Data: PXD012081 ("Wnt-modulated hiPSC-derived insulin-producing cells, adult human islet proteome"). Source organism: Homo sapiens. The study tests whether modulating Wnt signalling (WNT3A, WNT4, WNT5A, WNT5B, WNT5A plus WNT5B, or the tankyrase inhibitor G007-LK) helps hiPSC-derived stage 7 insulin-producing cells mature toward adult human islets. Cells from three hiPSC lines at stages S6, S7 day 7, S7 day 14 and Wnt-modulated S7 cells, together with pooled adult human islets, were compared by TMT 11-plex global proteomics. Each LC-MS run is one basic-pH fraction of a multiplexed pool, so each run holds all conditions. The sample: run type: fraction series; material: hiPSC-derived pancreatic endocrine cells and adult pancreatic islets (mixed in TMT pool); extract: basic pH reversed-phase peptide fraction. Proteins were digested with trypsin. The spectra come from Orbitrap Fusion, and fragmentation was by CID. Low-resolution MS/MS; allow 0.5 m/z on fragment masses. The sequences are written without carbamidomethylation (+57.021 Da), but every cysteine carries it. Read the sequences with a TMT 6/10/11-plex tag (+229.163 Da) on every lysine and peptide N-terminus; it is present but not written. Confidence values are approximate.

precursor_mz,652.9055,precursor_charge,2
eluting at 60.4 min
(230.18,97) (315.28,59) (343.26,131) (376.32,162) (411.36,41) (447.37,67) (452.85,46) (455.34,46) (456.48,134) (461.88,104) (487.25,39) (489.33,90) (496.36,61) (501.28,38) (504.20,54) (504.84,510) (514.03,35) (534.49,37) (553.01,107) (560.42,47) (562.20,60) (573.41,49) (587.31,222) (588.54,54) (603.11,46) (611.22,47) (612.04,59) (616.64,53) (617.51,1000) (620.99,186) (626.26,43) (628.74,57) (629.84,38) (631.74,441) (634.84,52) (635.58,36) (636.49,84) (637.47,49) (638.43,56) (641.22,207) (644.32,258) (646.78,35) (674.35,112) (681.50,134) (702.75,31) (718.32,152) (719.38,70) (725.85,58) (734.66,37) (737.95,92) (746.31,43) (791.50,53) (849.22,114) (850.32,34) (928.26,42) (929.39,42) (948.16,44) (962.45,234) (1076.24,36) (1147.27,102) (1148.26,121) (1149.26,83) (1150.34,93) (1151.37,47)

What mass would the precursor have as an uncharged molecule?
Neutral mass: 1303.796 Da; formula: (m/z − 1.00728) × 2.

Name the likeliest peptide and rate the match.
ILMSPSAK
Chance of being right: 95%

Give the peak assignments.
376.32 [y1], 447.37 [y2], 534.49 [y3], 631.74 [y4], 718.32 [y5], 849.22 [y6], 962.45 [y7], 343.26 [b1], 456.48 [b2], 587.31 [b3], 674.35 [b4], 929.39 [b7], 315.28 [a1], 719.38 [y5 isotope], 850.32 [y6 isotope]

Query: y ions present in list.
y1, y2, y3, y4, y5, y6 and y7.

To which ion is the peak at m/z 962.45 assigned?
The ion observed at m/z 962.45 is y7. It represents the last 7 residues (LMSPSAK), charge 1+.

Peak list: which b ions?
b1, b2, b3, b4 and b7.

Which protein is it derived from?
Inositol polyphosphate-5-phosphatase A (INPP5A, Q14642), residues 351 to 358.